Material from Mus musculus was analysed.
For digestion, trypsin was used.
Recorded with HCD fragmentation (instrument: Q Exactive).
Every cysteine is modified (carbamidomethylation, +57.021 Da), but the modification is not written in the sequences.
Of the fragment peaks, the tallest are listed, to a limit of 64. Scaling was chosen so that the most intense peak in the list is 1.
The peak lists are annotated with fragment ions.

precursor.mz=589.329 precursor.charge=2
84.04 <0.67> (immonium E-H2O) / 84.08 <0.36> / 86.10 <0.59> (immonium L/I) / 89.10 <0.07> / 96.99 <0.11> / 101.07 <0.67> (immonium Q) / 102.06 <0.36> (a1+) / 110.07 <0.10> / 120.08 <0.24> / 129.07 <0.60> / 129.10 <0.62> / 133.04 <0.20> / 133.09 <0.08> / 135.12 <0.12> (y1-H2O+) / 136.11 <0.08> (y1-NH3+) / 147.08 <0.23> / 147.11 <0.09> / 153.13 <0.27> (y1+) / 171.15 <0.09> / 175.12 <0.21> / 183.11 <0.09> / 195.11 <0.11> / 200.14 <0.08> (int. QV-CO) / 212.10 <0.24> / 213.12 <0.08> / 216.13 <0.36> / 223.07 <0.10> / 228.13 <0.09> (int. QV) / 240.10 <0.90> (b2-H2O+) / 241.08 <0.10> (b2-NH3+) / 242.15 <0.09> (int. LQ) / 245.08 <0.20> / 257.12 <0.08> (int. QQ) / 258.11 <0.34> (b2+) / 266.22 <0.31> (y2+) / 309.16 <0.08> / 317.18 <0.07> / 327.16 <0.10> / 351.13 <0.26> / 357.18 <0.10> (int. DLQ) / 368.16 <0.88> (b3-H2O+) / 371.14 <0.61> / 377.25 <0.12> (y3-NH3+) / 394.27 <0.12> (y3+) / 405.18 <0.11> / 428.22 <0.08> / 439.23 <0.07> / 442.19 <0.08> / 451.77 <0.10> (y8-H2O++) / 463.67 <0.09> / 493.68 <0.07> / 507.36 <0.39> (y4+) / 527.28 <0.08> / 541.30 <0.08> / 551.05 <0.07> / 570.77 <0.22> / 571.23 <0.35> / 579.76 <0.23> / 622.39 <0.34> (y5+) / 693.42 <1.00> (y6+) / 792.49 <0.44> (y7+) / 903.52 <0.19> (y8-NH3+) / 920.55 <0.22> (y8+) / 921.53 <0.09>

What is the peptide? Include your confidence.
EQQVADLQLK[+6.0201] (prob. 0.99)